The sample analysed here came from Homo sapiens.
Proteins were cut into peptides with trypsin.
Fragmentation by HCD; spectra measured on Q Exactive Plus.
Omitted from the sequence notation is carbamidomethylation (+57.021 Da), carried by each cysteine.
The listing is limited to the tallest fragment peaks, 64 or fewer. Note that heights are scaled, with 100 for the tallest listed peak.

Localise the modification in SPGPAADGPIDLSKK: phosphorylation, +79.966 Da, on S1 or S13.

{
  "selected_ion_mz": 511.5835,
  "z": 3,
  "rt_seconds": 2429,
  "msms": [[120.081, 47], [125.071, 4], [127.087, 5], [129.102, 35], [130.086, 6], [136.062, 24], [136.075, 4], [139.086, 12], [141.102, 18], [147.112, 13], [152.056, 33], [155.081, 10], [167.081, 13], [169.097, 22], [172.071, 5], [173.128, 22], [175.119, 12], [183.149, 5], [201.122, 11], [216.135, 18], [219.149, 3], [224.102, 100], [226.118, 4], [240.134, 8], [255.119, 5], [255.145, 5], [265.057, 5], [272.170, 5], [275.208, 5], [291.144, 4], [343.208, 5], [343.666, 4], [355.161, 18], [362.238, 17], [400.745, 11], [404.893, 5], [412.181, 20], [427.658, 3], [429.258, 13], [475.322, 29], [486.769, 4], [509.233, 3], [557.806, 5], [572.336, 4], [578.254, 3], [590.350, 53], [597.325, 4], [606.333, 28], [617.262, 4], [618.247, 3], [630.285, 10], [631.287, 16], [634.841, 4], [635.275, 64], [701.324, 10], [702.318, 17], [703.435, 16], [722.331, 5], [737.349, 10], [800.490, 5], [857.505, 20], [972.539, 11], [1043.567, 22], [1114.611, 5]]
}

It is S1, and not S13, that fits y(4)+ at 475.322, y(5)+ at 590.350 and y(12)++ at 606.333. Modification site S1, peptide S[Phospho]PGPAADGPIDLSKK.

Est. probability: 99%
Ions assigned: b(3)-H3PO4+ = 224.10, b(8)-H3PO4+ = 635.28, y(5)+ = 590.35, y(1)-H2O+ = 129.10, y(4)+ = 475.32, y(12)++ = 606.33, internal LS-CO = 173.13, internal PA = 169.10, y(10)+ = 1043.57, y(8)+ = 857.51, internal PAADG = 412.18, internal PA-CO = 141.10, internal PAAD = 355.16, internal SK = 216.14, y(3)+ = 362.24, y(6)+ = 703.44, y(8)++ = 429.26, b(2)-H3PO4+ = 167.08, y(1)+ = 147.11, y(7)++ = 400.75, y(9)+ = 972.54, internal LS = 201.12, internal PG = 155.08, internal PAA = 240.13, y(1)-NH3+ = 130.09, y(11)++ = 557.81, y(11)+ = 1114.61, internal PG-CO = 127.09, y(2)+ = 275.21, b(2)+ = 265.06, y(7)+ = 800.49, y(5)-H2O+ = 572.34, y(12)-H2O++ = 597.33, y(9)++ = 486.77, y(13)++ = 634.84, internal GPA = 226.12, internal PGPAAD = 509.23, b(7)-H3PO4+ = 578.25